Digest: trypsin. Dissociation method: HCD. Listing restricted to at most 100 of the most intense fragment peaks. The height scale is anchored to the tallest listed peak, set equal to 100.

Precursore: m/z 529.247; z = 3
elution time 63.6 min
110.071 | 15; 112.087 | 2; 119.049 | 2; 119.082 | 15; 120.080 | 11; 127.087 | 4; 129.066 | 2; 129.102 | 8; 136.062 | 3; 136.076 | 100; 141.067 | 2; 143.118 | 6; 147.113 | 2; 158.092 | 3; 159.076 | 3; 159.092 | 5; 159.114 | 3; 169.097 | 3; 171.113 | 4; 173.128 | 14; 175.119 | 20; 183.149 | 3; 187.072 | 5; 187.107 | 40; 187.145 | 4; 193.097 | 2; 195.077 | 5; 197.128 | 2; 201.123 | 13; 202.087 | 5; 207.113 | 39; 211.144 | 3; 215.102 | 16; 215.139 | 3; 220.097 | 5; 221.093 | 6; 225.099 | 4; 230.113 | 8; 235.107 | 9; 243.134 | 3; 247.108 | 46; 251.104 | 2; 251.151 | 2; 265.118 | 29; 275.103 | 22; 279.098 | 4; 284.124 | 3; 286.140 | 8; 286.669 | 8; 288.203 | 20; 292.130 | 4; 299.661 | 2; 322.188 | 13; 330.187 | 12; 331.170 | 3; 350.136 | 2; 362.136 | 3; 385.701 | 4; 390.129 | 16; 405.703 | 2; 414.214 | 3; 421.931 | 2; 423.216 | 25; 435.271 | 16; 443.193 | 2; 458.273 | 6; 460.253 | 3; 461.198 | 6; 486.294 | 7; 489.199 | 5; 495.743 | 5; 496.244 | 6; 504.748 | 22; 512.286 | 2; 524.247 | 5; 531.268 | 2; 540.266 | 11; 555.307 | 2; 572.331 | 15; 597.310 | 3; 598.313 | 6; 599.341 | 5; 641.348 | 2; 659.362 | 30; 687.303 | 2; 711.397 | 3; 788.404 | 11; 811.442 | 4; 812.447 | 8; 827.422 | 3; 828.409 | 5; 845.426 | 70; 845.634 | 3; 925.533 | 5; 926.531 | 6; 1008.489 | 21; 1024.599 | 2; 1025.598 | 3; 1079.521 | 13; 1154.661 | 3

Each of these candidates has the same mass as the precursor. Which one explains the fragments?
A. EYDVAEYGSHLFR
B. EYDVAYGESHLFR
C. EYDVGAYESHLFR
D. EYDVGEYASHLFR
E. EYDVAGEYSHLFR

Answer: B, EYDVAYGESHLFR. b and y ions that find a matching peak: 11 for A, 14 for B, 10 for C, 9 for D and 11 for E.

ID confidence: 0.99
Labelled peaks: y1 = 175.12 | y2 = 322.19 | y3 = 435.27 | y4 = 572.33 | y4^2 = 286.67 | y5 = 659.36 | y5^2 = 330.19 | y6 = 788.40 | y7 = 845.43 | y7^2 = 423.22 | y8 = 1008.49 | y8^2 = 504.75 | y9 = 1079.52 | y9^2 = 540.27 | y1-17 = 158.09 | y4-17 = 555.31 | y5-18 = 641.35 | y6-18^2 = 385.70 | y7-18 = 827.42 | y7-18^2 = 414.21 | y8-18^2 = 495.74 | b2-18 = 275.10 | b3-18 = 390.13 | b4-18 = 489.20 | a2 = 265.12 | int VA-28 = 143.12 | int GE-28 = 159.08 | int VA = 171.11 | int GE = 187.07 | int DV-28 = 187.11 | int YG-28 = 193.10 | int AY-28 = 207.11 | int DV = 215.10 | int YG = 221.09 | int SH = 225.10 | int AY = 235.11 | int YD-28 = 251.10 | int HL = 251.15 | int YD = 279.10 | int DVA = 286.14 | int AYG = 292.13 | int YGE = 350.14 | H immonium = 110.07 | R-17 immonium = 112.09 | F immonium = 120.08 | Y immonium = 136.08 | y8-18^2 M+1 = 496.24